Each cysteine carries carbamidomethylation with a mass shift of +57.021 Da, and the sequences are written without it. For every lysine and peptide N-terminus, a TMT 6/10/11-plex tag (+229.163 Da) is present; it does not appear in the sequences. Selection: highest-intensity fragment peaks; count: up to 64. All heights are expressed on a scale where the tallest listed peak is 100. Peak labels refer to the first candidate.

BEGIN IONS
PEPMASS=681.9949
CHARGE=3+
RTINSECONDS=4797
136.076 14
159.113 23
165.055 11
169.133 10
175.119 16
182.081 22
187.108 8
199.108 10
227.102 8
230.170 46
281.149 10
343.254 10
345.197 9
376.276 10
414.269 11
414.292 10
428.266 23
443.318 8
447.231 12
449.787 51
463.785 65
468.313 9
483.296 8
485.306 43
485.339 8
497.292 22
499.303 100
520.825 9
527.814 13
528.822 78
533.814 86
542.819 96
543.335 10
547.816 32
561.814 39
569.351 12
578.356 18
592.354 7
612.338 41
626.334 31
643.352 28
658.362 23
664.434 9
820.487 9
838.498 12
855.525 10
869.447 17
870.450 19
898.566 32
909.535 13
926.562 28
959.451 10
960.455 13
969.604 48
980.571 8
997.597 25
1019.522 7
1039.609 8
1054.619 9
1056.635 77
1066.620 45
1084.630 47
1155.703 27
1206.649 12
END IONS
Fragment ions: {"y_1 +R": 175.119, "y_4 +GQS": 447.231, "y_6 +PV": 643.352, "y_8 +PE": 869.447, "b_1 +L": 343.254, "b_2 +A": 414.292, "b_3 +E": 543.335, "b_4 +D": 658.362, "b_7 +EGD": 959.451, "tag ion": 230.170}
Possible identities:
* LAEDEGDSEPEPVGQSR (very likely)
Modifications: only the fixed ones
Molecular formula: C81[13C]4H135N22[15N]O35
Calculated mass: 2042.9595 Da
Error: +1.6 ppm
Matched intensity: 11%
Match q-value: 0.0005

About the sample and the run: The origin of the sample is Sus scrofa domesticus. Recorded for this sample: material: lung tissue; tmt mix: control and hydrogen sulfide inhalation lung samples; fraction: fraction 4. The digestion used trypsin. The peptide ions were fragmented by HCD; the mass spectrometer was Orbitrap Fusion Lumos.